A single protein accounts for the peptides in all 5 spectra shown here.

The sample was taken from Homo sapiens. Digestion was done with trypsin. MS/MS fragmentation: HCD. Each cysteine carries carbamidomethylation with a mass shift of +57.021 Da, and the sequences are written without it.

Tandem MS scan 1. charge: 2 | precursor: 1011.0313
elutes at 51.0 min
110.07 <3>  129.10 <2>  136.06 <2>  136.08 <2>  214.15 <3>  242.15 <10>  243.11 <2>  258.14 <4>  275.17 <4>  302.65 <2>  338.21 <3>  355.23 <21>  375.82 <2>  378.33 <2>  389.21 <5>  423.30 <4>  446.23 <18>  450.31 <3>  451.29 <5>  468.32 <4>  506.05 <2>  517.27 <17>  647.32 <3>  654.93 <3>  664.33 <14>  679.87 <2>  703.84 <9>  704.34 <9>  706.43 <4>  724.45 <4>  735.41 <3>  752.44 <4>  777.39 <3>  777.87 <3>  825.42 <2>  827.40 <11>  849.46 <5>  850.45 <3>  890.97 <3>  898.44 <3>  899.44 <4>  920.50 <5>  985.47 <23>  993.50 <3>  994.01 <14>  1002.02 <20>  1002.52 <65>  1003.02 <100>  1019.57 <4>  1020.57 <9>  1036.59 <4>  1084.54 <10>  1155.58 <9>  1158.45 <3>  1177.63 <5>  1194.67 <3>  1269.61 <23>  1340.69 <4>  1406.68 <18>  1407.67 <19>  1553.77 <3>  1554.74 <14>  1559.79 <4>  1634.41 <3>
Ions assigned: 275.17 = y2 +QK, 389.21 = y3 +N, 446.23 = y4 +G, 517.27 = y5 +A, 664.33 = y6 +F, 827.40 = y7 +Y, 898.44 = y8 +A, 985.47 = y9 +S, 1084.54 = y10 +V, 1155.58 = y11 +A, 1269.61 = y12 +N, 1406.68 = y13 +H, 703.84 = y13++, 1553.77 = y14 +F, 777.39 = y14++, 242.15 = b2 +QL, 355.23 = b3 +L, 468.32 = b4 +L, 752.44 = b6 +FH, 1036.59 = b9 +NAV, 1194.67 = b11 +SA, 129.10 = y1-H2O, 258.14 = y2-NH3, 647.32 = y6-NH3, 825.42 = y15-NH3++, 338.21 = b3-NH3, 450.31 = b4-H2O, 451.29 = b4-NH3, 735.41 = b6-NH3, 849.46 = b7-NH3, 920.50 = b8-NH3, 1019.57 = b9-NH3, 1177.63 = b11-NH3, 1340.69 = b12-NH3, 214.15 = a2, 724.45 = a6, 1002.02 = prec-H2O++, 1002.52 = prec-NH3++, 243.11 = int. NQ, 110.07 = immonium H, 136.08 = immonium Y, 704.34 = y13++ iso1, 1003.02 = prec-NH3++ iso1, 1407.67 = y13 iso1
Peptide: QLLLFHNAVSAYFAGNQK
Conf.: confident

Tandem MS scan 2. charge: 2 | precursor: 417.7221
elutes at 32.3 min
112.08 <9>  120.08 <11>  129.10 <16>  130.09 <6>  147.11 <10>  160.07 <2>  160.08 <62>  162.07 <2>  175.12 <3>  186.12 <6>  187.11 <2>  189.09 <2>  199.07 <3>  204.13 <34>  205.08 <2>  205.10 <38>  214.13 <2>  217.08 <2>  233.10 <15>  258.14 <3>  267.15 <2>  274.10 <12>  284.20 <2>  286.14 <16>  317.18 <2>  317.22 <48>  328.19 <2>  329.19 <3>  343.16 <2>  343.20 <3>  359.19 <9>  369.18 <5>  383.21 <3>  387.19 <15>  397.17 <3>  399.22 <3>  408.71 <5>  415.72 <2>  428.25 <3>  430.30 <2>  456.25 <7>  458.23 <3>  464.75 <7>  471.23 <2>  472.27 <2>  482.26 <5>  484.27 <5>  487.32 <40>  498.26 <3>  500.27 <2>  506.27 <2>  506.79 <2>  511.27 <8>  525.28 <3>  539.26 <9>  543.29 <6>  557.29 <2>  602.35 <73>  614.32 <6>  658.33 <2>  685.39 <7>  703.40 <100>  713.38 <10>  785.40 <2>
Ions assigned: 147.11 = y1 +K, 204.13 = y2 +G, 317.22 = y3 +L, 430.30 = y4 +I, 487.32 = y5 +G, 602.35 = y6 +D, 703.40 = y7 +T, 233.10 = b2 +MT, 129.10 = y1-H2O, 130.09 = y1-NH3, 186.12 = y2-H2O, 187.11 = y2-NH3, 685.39 = y7-H2O, 343.20 = y7-H2O++, 205.10 = a2, 408.71 = prec-H2O++, 189.09 = int. TD-CO, 199.07 = int. TD-H2O, 217.08 = int. TD, 274.10 = int. TDG, 284.20 = int. GIL, 286.14 = int. DGI, 387.19 = int. TDGI, 399.22 = int. DGIL
Peptide: MTDGILGK
Conf.: confident

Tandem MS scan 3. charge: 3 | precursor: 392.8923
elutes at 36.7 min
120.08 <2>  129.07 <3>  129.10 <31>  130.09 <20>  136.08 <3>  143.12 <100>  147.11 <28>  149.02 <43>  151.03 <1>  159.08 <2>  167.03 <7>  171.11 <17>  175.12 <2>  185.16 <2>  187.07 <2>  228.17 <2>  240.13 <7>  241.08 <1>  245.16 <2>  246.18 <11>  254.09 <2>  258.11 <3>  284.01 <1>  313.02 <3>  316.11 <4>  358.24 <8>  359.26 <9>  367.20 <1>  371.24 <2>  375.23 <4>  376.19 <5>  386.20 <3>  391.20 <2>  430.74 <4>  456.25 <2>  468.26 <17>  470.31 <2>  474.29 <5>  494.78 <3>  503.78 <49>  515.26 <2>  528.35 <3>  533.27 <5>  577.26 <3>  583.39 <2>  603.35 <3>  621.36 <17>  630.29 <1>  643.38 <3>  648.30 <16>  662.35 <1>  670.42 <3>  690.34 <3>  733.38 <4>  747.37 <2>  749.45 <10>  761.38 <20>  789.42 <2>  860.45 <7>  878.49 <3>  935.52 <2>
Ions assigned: 147.11 = y1 +K, 246.18 = y2 +V, 359.26 = y3 +I, 474.29 = y4 +D, 621.36 = y5 +F, 749.45 = y6 +K, 375.23 = y6++, 878.49 = y7 +E, 935.52 = y8 +G, 468.26 = y8++, 503.78 = y9++ +A, 171.11 = b2 +GI, 129.10 = y1-H2O, 130.09 = y1-NH3, 228.17 = y2-H2O, 603.35 = y5-H2O, 430.74 = y7-H2O++, 494.78 = y9-H2O++, 143.12 = a2, 129.07 = int. AG, 159.08 = int. GE-CO, 187.07 = int. GE, 258.11 = int. AGE, 376.19 = int. FDI, 386.20 = int. AGEK, 391.20 = int. KFD, 120.08 = immonium F
Peptide: GIAGEKFDIVK
Conf.: confident

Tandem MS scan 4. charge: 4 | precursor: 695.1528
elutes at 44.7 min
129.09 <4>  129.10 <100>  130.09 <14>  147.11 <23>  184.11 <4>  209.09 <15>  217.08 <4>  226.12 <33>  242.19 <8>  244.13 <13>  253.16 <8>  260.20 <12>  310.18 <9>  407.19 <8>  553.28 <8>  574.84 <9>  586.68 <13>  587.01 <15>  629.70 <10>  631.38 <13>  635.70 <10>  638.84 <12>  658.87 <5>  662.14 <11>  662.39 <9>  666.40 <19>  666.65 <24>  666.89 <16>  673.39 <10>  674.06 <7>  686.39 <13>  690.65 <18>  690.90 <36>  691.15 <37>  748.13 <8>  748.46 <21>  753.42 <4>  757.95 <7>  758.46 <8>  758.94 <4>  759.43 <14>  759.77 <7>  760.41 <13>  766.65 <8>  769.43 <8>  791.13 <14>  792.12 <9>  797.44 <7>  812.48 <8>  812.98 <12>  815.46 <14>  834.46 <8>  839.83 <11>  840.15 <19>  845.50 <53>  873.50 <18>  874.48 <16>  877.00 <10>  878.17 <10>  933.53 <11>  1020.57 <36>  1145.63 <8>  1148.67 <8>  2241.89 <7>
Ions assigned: 147.11 = y1 +K, 260.20 = y2 +I, 631.38 = y5 +ENK, 760.41 = y6 +E, 873.50 = y7 +L, 1020.57 = y8 +F, 1148.67 = y9 +K, 574.84 = y9++, 748.13 = y19+++, 791.13 = y20+++ +E, 845.50 = y21+++ +Y, 666.40 = y22++++ +K, 244.13 = b2 +DK, 407.19 = b3 +Y, 553.28 = b9++, 758.94 = b13++, 815.46 = b14++ +L, 586.68 = b15+++ +K, 635.70 = b16+++ +F, 673.39 = b17+++ +L, 759.43 = b19+++ +EE, 797.44 = b20+++ +N, 840.15 = b21+++ +K, 129.10 = y1-H2O, 130.09 = y1-NH3, 242.19 = y2-H2O, 226.12 = b2-H2O, 690.65 = prec-H2O++++, 690.90 = prec-NH3++++, 587.01 = b15+++ iso1, 666.65 = y22++++ iso1, 666.89 = y22++++ iso2, 691.15 = prec-NH3++++ iso1, 748.46 = y19+++ iso1
Peptide: DKYEKLRGDVAIKLKFLEENKIK
Conf.: confident

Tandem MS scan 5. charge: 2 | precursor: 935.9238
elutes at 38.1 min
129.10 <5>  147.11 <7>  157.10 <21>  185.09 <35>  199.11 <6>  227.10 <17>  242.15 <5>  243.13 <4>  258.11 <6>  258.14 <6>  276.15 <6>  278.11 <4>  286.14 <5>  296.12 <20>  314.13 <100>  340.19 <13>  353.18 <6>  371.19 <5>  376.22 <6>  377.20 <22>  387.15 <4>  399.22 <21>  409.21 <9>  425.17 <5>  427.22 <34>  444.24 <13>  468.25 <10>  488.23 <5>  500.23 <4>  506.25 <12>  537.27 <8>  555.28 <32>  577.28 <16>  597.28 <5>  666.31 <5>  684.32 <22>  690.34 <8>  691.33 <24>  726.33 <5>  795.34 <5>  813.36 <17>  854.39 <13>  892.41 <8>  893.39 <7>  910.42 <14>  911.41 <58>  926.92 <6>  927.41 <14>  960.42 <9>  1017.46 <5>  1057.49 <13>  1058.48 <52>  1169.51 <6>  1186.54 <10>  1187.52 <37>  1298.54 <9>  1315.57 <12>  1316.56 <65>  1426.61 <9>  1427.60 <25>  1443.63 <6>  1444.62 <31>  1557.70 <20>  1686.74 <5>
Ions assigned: 147.11 = y1 +K, 276.15 = y2 +Q(deam), 377.20 = y3 +T, 506.25 = y4 +E, 577.28 = y5 +A, 691.33 = y6 +N, 854.39 = y7 +Y, 911.41 = y8 +G, 1058.48 = y9 +F, 1187.52 = y10 +E, 1316.56 = y11 +E, 1444.62 = y12 +Q, 1557.70 = y13 +L, 1686.74 = y14 +E, 892.41 = y15++ +P, 185.09 = b2 +SP, 314.13 = b3 +E, 427.22 = b4 +L, 555.28 = b5 +Q, 684.32 = b6 +E, 813.36 = b7 +E, 960.42 = b8 +F, 1017.46 = b9 +G, 129.10 = y1-H2O, 258.14 = y2-H2O, 488.23 = y4-H2O, 893.39 = y8-H2O, 1169.51 = y10-H2O, 1298.54 = y11-H2O, 1426.61 = y12-H2O, 1427.60 = y12-NH3, 296.12 = b3-H2O, 409.21 = b4-H2O, 537.27 = b5-H2O, 666.31 = b6-H2O, 795.34 = b7-H2O, 157.10 = a2, 286.14 = a3, 399.22 = a4, 926.92 = prec-H2O++, 927.41 = prec-NH3++, 199.11 = int. PE-CO, 227.10 = int. PE, 242.15 = int. LQ, 243.13 = int. EL, 258.11 = int. QE, 278.11 = int. YN, 340.19 = int. PEL, 353.18 = int. ELQ-H2O, 371.19 = int. ELQ, 387.15 = int. QEE, 468.25 = int. PELQ, 500.23 = int. ELQE, 597.28 = int. PELQE, 726.33 = int. PELQEE
Peptide: SPELQEEFGYNAETQ(deam)K
Conf.: fairly confident

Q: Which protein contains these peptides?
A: Arfaptin-2 (ARFIP2, P53365).

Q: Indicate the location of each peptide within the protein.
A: MTDGILGK (1-8), GIAGEKFDIVK (87-97), SPELQEEFGYNAETQK (175-190), DKYEKLRGDVAIKLKFLEENKIK (270-292), QLLLFHNAVSAYFAGNQK (297-314).

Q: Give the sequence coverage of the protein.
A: Residue count: 76 covered of 341 total (22%).